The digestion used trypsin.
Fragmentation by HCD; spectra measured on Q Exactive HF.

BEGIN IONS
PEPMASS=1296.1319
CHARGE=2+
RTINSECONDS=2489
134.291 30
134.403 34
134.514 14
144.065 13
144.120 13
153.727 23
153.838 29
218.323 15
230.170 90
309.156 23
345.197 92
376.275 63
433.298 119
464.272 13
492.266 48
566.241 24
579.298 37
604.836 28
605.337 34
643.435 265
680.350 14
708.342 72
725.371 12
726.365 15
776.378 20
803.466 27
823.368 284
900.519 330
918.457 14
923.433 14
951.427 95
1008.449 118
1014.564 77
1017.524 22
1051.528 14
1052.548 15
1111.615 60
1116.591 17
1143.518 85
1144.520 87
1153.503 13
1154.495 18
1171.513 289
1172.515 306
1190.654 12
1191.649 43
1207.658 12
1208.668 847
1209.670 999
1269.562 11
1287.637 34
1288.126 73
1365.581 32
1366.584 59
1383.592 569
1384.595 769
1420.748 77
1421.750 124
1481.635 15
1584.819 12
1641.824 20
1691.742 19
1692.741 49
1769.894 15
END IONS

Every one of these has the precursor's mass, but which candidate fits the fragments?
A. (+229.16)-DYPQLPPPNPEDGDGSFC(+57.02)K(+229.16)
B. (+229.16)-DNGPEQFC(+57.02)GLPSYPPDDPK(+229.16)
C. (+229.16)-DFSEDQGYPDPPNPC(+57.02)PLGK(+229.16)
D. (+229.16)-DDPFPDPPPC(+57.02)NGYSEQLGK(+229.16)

Which one? C, (+229.16)-DFSEDQGYPDPPNPC(+57.02)PLGK(+229.16). The matched b and y ions number 2 for A, 2 for B, 20 for C and 4 for D.

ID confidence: confident, 99%
Annotation: intact tag = 230.170, int(PPN) = 309.156, b1+ = 345.197, y1+ = 376.275, y2+ = 433.298, a2+ = 464.272, b2+ = 492.266, int(PPNPC(+57.02)) = 566.241, b3+ = 579.298, y9++ = 604.836, y9++ isotope = 605.337, y4+ = 643.435, a4+ = 680.350, b4+ = 708.342, y5+ = 803.466, b5+ = 823.368, y6+ = 900.519, a6+ = 923.433, b6+ = 951.427, b7+ = 1008.449, y7+ = 1014.564, y8+ = 1111.615, a8+ = 1143.518, a8+ isotope = 1144.520, b8-H2O+ = 1153.503, b8-NH3+ = 1154.495, b8+ = 1171.513, b8+ isotope = 1172.515, y9-NH3+ = 1191.649, y9+ = 1208.668, y9+ isotope = 1209.670, b10-H2O+ = 1365.581, b10+ = 1383.592, b10+ isotope = 1384.595, y11+ = 1420.748, y11+ isotope = 1421.750, b13+ = 1691.742